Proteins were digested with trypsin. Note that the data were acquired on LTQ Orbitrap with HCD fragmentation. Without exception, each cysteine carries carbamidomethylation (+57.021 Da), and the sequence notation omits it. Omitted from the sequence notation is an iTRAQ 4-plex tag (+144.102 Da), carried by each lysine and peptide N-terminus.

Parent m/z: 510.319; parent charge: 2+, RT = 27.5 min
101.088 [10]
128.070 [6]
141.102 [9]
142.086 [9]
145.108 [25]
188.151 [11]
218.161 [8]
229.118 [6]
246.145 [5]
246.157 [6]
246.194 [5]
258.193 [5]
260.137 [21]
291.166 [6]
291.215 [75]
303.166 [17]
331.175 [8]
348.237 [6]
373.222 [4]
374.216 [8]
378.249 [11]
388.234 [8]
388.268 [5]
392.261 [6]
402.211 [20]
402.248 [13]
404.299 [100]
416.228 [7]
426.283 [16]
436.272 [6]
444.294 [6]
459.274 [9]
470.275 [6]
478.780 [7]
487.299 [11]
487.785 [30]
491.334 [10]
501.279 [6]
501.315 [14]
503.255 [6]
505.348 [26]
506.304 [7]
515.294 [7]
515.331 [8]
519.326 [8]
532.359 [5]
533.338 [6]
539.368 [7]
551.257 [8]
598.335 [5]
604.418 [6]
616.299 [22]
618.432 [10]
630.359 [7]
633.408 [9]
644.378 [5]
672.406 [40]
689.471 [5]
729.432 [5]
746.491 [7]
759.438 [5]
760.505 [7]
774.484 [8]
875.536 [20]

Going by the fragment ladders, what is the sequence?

With m/z 510.319 and charge 2+, the precursor has a neutral mass of 1018.623 Da.

The y series goes from the C-terminus, and its starting value is water plus a proton (19.018):
y1 291.215: +272.197 = K(+144.10)
y2 404.299: +113.084 = L/I
y3 505.348: +101.049 = T
y4 618.432: +113.084 = L/I
y5 689.471: +71.039 = A
y6 760.505: +71.034 = A
Going from the last y ion to the whole peptide (MH+): 259.13 = D with the terminal +144.10

b ladder (N-terminus first), start = proton (1.007):
b1 260.137: +259.130 = D with the terminal +144.10
b2 331.175: +71.038 = A
b3 402.211: +71.036 = A
b4 515.294: +113.083 = L/I
b6 729.432: +214.138 = a gap that could be L/I + T
Between the last b ion and the whole peptide (MH+ - H2O): 272.19 = K(+144.10)

The matching peptide is DAAITLK; 1018.627 Da is its calculated mass. The mass differences alone cannot distinguish L from I.

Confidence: 99%
Peaks accounted for: cleaved tag at 145.108; b1 at 260.137; y1 at 291.215; b2 at 331.175; a3 at 374.216; b3 at 402.211; y2 at 404.299; a4 at 487.299; prec-H2O²⁺ at 501.315; y3 at 505.348; b4 at 515.294; b5-H2O at 598.335; y4 at 618.432; y5 at 689.471; b6 at 729.432; y6 at 760.505